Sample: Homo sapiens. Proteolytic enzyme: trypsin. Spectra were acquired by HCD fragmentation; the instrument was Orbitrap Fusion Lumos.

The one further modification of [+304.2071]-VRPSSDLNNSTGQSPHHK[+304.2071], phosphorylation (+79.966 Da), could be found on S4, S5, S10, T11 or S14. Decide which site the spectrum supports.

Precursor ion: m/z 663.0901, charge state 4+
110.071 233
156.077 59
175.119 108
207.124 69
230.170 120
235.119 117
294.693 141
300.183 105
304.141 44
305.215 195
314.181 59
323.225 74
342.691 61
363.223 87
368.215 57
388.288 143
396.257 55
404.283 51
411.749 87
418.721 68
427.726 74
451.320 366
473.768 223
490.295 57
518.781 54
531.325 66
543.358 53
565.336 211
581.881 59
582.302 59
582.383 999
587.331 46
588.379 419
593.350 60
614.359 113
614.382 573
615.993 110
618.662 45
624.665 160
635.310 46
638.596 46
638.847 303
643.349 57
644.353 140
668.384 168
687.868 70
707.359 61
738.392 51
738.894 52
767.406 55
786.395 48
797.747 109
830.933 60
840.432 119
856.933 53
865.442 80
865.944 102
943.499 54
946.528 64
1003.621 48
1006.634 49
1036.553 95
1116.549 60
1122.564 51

Agreement with b(11)^2 at 738.392 and b(13)^2 at 830.933 is found for S14 but not for T11. The fragment evidence, b(10)^2 at 687.868, b(11)^2 at 738.392 and b(13)^2 at 830.933, agrees with S14 but not with S10. b(6)^2 at 473.768, b(9)^2 at 644.353 and b(10)^2 at 687.868 can be matched with the modification on S14, but not with it on S5. The site turns out to be S14: [+304.2071]-VRPSSDLNNSTGQS[+79.9663]PHHK[+304.2071].

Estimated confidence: 98%
Peak labels:
588.38  y(2)
451.32  y(1)
110.07  imm. H
473.77  b(6)^2
305.22  cleaved tag
294.69  y(2)^2
644.35  b(9)^2
865.94  b(14)-H3PO4^2 iso1
363.22  y(3)^2
411.75  y(4)^2
865.44  b(14)-H3PO4^2
687.87  b(10)^2
946.53  b(6)
830.93  b(13)^2
543.36  b(2)-NH3
738.89  b(11)^2 iso1
404.28  b(1)
738.39  b(11)^2
638.60  prec-H3PO4^4
587.33  b(8)^2